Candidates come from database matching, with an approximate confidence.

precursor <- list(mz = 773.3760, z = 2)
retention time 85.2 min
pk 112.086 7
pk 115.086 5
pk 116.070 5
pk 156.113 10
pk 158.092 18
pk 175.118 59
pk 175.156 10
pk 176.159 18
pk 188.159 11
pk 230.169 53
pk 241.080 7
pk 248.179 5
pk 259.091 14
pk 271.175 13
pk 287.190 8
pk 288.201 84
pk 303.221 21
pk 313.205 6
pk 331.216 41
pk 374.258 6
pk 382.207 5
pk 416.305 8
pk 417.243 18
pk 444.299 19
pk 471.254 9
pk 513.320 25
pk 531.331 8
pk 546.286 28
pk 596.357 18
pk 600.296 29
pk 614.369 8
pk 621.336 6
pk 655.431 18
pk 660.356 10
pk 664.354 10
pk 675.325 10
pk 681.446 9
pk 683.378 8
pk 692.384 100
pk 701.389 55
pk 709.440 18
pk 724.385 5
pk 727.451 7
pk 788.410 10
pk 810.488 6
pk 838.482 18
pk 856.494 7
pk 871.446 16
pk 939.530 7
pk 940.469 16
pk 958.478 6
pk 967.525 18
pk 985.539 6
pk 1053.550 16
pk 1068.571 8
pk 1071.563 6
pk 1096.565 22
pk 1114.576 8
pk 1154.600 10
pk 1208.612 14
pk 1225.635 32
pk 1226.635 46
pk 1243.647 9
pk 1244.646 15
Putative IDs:
1. [+229.1629]-TLS[+79.9663]M[+15.9949]IEEEIR (confidence 99%)
Chemical formula: C59[13C]4H110N14[15N]O25PS
Theoretical neutral mass: 1544.7360 Da
Precursor error: +0.9 ppm
Matched intensity: 39%
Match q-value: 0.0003
Measured neutral mass: 1544.737 Da
Order not fixed by the main ion series: S3-M4
Fragment assignments: [(175.12, "y1 +R"), (288.20, "y2 +I"), (417.24, "y3 +E"), (546.29, "y4 +E"), (675.33, "y5 +E"), (788.41, "y6 +I"), (331.22, "b1 +[+229.1629]-T"), (444.30, "b2 +L"), (158.09, "y1-NH3"), (271.18, "y2-NH3"), (871.45, "y7-CH4SO"), (513.32, "b3-H3PO4"), (660.36, "b4-H3PO4"), (303.22, "a1"), (416.31, "a2"), (724.39, "precursor-H3PO4²⁺"), (112.09, "immonium R-NH3"), (230.17, "intact tag")]

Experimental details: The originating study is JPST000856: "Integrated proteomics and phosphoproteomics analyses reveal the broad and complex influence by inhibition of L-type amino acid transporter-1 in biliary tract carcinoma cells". Source organism: Homo sapiens. enzyme=trypsin. Instrument: Q Exactive.